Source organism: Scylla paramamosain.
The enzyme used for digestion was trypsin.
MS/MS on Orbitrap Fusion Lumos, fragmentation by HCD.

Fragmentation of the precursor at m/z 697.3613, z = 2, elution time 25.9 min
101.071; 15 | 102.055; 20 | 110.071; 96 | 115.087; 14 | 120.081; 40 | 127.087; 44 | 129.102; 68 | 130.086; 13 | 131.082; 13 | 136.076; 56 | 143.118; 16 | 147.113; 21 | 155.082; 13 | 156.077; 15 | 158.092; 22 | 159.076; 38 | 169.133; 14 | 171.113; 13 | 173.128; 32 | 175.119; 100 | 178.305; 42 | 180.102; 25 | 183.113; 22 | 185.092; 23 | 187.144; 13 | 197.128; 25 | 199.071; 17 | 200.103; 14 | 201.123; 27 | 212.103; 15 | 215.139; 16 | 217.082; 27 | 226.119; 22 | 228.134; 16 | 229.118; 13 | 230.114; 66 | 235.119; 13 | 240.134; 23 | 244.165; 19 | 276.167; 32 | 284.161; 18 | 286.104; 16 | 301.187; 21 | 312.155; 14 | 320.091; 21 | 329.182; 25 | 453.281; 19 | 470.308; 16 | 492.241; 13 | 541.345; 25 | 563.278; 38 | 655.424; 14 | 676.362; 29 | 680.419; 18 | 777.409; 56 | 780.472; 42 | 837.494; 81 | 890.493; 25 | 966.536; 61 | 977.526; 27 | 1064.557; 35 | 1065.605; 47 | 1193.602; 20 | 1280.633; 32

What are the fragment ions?
immonium E = 102.06; y_1-NH3 = 158.09; a_2 = 173.13; y_1 = 175.12; b_2-H2O = 183.11; b_2 = 201.12; y_2 = 276.17; b_3-H2O = 312.16; y_4 = 492.24; y_5 = 563.28; y_6 = 676.36; y_7 = 777.41; y_8 = 890.49; y_9 = 977.53; y_10 = 1064.56; y_11 = 1193.60; y_12 = 1280.63

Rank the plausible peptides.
{"ISESSLTIASETR": "99%"}

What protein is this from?
LIM zinc-binding domain-containing protein (O3P69_020870, A0AAW0TN78), residues 1753 to 1765.